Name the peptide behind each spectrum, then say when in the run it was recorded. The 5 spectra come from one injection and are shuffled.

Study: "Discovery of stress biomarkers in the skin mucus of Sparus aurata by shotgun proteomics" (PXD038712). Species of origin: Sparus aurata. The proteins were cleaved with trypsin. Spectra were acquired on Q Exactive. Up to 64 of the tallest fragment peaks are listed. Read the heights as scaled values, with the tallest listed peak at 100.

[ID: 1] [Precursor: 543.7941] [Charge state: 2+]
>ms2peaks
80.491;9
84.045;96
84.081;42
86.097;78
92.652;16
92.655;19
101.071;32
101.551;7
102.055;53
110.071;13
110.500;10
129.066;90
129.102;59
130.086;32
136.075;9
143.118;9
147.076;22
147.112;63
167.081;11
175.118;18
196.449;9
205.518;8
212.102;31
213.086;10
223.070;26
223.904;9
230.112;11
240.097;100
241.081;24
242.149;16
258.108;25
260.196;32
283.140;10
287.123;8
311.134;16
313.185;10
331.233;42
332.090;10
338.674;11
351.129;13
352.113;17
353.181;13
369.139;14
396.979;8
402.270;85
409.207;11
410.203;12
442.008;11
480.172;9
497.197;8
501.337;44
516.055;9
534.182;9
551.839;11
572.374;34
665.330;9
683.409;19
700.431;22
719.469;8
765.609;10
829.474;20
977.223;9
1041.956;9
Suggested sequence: EQEQAVAALK - 99%
Peak labels:
imm(E-H2O) 84.045
imm(K-NH3) 84.081
imm(L/I) 86.097
imm(Q) 101.071
a1 102.055
y1-H2O 129.102
y1-NH3 130.086
y1 147.112
a2 230.112
b2-H2O 240.097
b2-NH3 241.081
AVA internal 242.149
b2 258.108
y2 260.196
AVAA internal 313.185
y3 331.233
b3-H2O 369.139
y4 402.270
b4-H2O 497.197
y5 501.337
y6 572.374
y7-NH3 683.409
y7 700.431
y8 829.474
Eluted at 27.3 min

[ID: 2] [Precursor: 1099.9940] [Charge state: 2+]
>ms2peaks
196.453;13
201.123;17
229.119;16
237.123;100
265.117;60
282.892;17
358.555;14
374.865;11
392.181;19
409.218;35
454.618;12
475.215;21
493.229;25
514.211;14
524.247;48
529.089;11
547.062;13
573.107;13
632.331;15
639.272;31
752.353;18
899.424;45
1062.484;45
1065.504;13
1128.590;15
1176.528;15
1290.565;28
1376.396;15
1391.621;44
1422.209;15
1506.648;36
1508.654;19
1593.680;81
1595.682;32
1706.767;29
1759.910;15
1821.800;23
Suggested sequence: TYLDLSDTNNYFIDDYAR - 99%
Peak labels:
LS internal 201.123
LD internal 229.119
a2 237.123
b2 265.117
YLD internal 392.181
y3 409.218
b4-H2O 475.215
b4 493.229
y4 524.247
y5 639.272
y6 752.353
y7 899.424
y8 1062.484
y9 1176.528
y10 1290.565
y11 1391.621
y12 1506.648
y13 1593.680
y14 1706.767
y15 1821.800
Eluted at 131.6 min

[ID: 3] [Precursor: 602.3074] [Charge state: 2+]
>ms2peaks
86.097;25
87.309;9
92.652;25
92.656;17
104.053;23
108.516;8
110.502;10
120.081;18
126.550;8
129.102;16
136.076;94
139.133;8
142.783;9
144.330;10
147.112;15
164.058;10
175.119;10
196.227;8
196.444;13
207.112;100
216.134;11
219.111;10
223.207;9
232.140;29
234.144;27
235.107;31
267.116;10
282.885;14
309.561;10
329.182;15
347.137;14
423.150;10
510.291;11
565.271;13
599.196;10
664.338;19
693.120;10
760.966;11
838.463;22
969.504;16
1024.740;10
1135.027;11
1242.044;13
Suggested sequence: AYMTNLYLSK - 99%
Peak labels:
imm(L/I) 86.097
imm(M) 104.053
y1-H2O 129.102
imm(Y) 136.076
y1 147.112
a2 207.112
y2-H2O 216.134
y2 234.144
b2 235.107
TNL internal 329.182
MTN internal 347.137
y4 510.291
y7 838.463
y8 969.504
Eluted at 70.6 min

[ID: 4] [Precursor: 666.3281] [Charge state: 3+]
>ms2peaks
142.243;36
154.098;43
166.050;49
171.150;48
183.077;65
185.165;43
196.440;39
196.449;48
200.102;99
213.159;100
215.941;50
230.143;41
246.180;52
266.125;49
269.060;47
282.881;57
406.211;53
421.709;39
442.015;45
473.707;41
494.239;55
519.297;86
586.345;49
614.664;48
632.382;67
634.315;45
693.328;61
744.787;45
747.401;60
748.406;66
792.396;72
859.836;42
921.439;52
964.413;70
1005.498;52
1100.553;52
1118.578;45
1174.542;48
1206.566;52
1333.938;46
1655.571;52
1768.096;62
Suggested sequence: AQVEHQVETNNDLLC(cam)VK - 99%
Peak labels:
b2-NH3 183.077
b2 200.102
y2 246.180
y3 406.211
y4 519.297
y5 632.382
b6 693.328
y6 747.401
b7 792.396
b8 921.439
Eluted at 50.1 min

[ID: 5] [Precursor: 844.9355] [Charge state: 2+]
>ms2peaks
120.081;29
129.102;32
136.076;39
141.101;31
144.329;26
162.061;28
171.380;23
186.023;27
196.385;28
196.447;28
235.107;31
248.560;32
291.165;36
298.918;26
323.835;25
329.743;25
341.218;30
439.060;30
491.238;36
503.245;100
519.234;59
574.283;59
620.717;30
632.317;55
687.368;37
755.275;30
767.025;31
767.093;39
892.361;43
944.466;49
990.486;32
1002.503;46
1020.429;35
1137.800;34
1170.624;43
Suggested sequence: AYFHLLEQIAPDGSK - 99%
Peak labels:
imm(F) 120.081
y1-H2O 129.102
imm(Y) 136.076
b2 235.107
y3 291.165
a4 491.238
y5 503.245
b4 519.234
y6 574.283
b5 632.317
y7 687.368
y9 944.466
b8 1002.503
y11 1170.624
Eluted at 104.4 min